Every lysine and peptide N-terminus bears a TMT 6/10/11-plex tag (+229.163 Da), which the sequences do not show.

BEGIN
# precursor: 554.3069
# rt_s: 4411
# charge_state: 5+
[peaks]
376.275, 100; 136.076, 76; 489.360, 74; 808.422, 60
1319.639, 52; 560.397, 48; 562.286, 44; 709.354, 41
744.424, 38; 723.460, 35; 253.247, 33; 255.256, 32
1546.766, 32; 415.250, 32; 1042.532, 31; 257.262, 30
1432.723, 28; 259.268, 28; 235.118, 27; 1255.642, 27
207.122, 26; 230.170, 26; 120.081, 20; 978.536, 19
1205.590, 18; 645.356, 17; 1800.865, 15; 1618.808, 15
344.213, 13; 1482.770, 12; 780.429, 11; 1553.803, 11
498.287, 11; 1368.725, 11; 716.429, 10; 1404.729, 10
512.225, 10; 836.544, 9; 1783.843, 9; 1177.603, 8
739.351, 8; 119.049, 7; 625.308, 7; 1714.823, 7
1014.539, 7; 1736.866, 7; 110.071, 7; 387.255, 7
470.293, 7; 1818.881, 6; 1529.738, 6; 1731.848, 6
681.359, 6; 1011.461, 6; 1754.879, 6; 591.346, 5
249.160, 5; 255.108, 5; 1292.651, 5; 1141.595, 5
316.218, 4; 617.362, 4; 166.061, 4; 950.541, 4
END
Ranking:
- NAM(+15.99)FVPHYNLNANSIIYALK (99%)
Modifications: oxidation on M3
Precursor error: +1.7 ppm
Intensity explained: 84%
Precursor neutral mass: 2766.498 Da
Fragment ions: 376.275 = y1, 489.360 = y2, 560.397 = y3, 723.460 = y4, 836.544 = y5, 344.213 = b1, 415.250 = b2, 562.286 = b3, 709.354 = b4, 808.422 = b5, 1042.532 = b7, 1205.590 = b8, 1319.639 = b9, 1432.723 = b10, 1546.766 = b11, 1731.848 = b13, 1818.881 = b14, 716.429 = y11-NH3^2+, 498.287 = b3-CH4SO, 645.356 = b4-CH4SO, 744.424 = b5-CH4SO, 978.536 = b7-CH4SO, 1141.595 = b8-CH4SO, 1255.642 = b9-CH4SO, 1368.725 = b10-CH4SO, 1482.770 = b11-CH4SO, 1529.738 = b11-NH3, 1553.803 = b12-CH4SO, 1714.823 = b13-NH3, 1754.879 = b14-CH4SO, 1800.865 = b14-H2O, 316.218 = a1, 387.255 = a2, 681.359 = a4, 780.429 = a5, 1014.539 = a7, 1177.603 = a8, 1404.729 = a10, 207.122 = int PH-CO, 235.118 = int PH, 512.225 = int PHYN, 625.308 = int PHYNL, 739.351 = int PHYNLN, 110.071 = H immonium, 120.081 = F immonium, 136.076 = Y immonium, 230.170 = intact tag

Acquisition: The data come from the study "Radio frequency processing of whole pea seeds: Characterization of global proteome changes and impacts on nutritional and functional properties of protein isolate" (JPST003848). The analysed material came from Lathyrus oleraceus subsp. oleraceus. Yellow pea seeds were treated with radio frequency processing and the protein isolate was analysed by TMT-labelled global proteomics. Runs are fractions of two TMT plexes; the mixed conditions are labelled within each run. Recorded for this sample: material: seed protein isolate. Digestion: trypsin. Analysis was carried out on Q Exactive.